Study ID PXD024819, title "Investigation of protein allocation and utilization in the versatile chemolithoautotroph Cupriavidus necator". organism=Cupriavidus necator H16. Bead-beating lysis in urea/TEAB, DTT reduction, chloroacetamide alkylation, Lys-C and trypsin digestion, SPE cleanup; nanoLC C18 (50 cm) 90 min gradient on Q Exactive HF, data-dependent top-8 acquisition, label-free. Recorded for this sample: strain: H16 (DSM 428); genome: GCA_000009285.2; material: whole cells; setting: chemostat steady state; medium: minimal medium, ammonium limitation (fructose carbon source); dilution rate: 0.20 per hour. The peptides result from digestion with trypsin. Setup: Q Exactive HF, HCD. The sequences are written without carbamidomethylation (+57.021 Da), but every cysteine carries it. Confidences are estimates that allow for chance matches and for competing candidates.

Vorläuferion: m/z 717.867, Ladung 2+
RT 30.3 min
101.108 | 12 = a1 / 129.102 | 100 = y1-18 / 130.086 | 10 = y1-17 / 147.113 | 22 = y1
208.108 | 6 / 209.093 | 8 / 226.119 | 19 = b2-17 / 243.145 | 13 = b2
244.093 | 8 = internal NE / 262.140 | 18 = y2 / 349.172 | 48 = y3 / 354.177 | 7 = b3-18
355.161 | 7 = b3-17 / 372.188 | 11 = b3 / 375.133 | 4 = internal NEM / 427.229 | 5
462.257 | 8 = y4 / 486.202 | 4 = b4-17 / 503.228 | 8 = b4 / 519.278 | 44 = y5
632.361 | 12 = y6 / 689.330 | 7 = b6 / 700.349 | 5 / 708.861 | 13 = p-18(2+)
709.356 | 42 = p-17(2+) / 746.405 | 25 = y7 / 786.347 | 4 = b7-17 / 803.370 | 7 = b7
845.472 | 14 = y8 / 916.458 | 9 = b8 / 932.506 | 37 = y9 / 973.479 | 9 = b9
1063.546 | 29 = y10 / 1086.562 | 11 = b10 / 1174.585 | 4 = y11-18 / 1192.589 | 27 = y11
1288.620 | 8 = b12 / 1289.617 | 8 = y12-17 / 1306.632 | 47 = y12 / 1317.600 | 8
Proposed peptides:
#1 KNEMSVNIGISDK | firm, 99%
Mods: none; Molecular formula: C59H103N17O22S; Calculated monoisotopic mass: 1433.7184 Da; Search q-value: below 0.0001; Protein match: DNA starvation/stationary phase protection protein (H16_A3108, Q0K738); Protein positions: 4-16; Protein's organism: Cupriavidus necator